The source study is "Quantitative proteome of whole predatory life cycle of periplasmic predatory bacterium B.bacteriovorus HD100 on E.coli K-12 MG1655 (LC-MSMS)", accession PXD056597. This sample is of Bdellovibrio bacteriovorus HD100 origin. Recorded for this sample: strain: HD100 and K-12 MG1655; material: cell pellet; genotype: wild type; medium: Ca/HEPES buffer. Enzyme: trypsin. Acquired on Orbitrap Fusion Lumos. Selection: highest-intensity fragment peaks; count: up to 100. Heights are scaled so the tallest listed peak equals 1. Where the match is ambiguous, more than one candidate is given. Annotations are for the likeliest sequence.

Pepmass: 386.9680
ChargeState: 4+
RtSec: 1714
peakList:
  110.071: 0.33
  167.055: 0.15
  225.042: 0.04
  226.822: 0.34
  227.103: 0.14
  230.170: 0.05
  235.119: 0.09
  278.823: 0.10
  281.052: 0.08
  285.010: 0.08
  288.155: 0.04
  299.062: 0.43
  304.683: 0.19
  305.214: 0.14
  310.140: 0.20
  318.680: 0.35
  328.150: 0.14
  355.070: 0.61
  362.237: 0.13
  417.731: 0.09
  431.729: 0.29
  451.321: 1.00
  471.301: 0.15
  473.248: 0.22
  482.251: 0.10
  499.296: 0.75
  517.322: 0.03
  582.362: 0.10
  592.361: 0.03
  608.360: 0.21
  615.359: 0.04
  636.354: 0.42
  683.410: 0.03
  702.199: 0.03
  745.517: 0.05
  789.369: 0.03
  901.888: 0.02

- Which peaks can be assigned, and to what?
  451.32 y1 | 582.36 y2 | 683.41 y3 | 362.24 b1 | 499.30 b2 | 636.35 b3 | 318.68 b3++ | 431.73 b5++ | 288.16 b5+++ | 482.25 b6++ | 473.25 b6-H2O++ | 471.30 a2 | 608.36 a3 | 227.10 internal PE | 235.12 internal HP | 310.14 internal PET-H2O | 328.15 internal PET | 110.07 imm(H) | 305.21 whole tag

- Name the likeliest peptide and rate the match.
  * [+304.2071]-GHHPETMK[+304.2071] (prob. 99%)